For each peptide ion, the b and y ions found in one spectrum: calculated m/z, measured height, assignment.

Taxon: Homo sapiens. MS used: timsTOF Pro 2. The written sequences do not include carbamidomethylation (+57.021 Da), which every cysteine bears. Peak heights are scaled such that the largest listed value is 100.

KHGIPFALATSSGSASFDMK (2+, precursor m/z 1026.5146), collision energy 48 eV
627.281[89] y(5)|935.546[18] b(9)|1016.435[56] y(10)|1188.520[89] y(12)|1519.710[16] y(15)|1616.762[100] y(16)

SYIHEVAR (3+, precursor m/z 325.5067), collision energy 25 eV
306.167[93] y(5)^2|345.224[100] y(3)|474.267[66] y(4)|611.326[62] y(5)|724.410[63] y(6)

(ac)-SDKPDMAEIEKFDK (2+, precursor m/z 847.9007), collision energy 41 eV
262.140[100] y(2)|373.172[83] b(3)|409.208[47] y(3)|470.225[52] b(4)|537.303[52] y(4)|585.251[72] b(5)|666.346[60] y(5)|716.292[81] b(6)|
779.430[50] y(6)|787.329[29] b(7)|908.472[33] y(7)|979.509[45] y(8)|1029.456[50] b(9)|1110.550[47] y(9)|1322.630[33] y(11)|1433.662[50] b(12)

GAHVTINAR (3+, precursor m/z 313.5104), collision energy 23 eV
246.156[100] y(2)|266.125[43] b(3)|337.203[19] y(6)^2|360.199[75] y(3)|365.193[37] b(4)|466.241[44] b(5)|473.283[38] y(4)|574.331[27] y(5)|
579.325[22] b(6)|673.399[31] y(6)

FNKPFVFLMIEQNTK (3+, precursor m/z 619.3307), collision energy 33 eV
362.203[42] y(3)|366.698[7] y(6)^2|432.218[67] y(7)^2|440.739[60] b(7)^2|490.262[75] y(4)|619.305[87] y(5)|619.344[55] b(10)^2|634.335[41] b(5)|
732.389[54] y(6)|733.403[100] b(6)|863.429[48] y(7)|880.472[30] b(7)|976.513[32] y(8)|993.556[39] b(8)|1123.582[55] y(9)|1124.596[45] b(9)

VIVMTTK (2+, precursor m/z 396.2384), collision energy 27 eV
248.160[16] y(2)|349.208[18] y(3)|480.249[22] y(4)|579.317[100] y(5)|692.401[23] y(6)

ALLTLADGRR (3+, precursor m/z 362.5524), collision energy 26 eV
287.656[60] y(5)^2|331.220[19] y(2)|344.198[53] y(6)^2|388.242[26] y(3)|394.722[100] y(7)^2|451.264[96] y(8)^2|503.268[34] y(4)|507.806[52] y(9)^2|
574.306[41] y(5)|687.390[22] y(6)|788.437[31] y(7)|901.521[27] y(8)

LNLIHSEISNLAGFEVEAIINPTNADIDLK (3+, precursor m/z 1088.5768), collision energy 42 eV
260.197[31] y(2)|341.218[52] b(3)|375.224[52] y(3)|488.308[47] y(4)|561.301[42] b(10)^2|591.361[39] b(5)|603.335[68] y(5)|617.843[48] b(11)^2|
674.372[34] y(6)|681.872[100] b(13)^2|755.407[41] b(14)^2|763.907[49] y(14)^2|788.415[32] y(7)|807.436[26] b(7)|813.441[54] y(15)^2|819.928[39] b(15)^2|
869.462[84] b(16)^2|889.463[31] y(8)|920.520[25] b(8)|933.983[38] b(17)^2|969.502[52] b(18)^2|980.007[37] y(18)^2|986.515[64] y(9)|1026.044[71] b(19)^2|
1082.586[62] b(20)^2|1100.558[36] y(10)|1121.595[34] b(10)|1139.608[21] b(21)^2|1188.134[58] b(22)^2|1213.642[65] y(11)|1234.679[19] b(11)|1238.658[43] b(23)^2|
1293.668[14] y(24)^2|1305.716[34] b(12)|1326.726[24] y(12)|1331.198[43] b(25)^2|1388.711[42] b(26)^2|1397.763[38] y(13)|1445.253[43] b(27)^2|1625.875[11] y(15)

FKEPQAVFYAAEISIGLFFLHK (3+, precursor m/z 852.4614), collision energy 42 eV
402.742[6] y(6)^2|405.213[69] b(3)|544.324[57] y(4)|652.374[6] y(11)^2|691.393[64] y(5)|723.411[46] y(13)^2|800.430[45] b(7)|804.477[59] y(6)|
861.498[60] y(7)|974.582[100] y(8)|1061.614[32] y(9)|1136.606[24] b(20)^2|1174.698[39] y(10)|1381.679[59] b(12)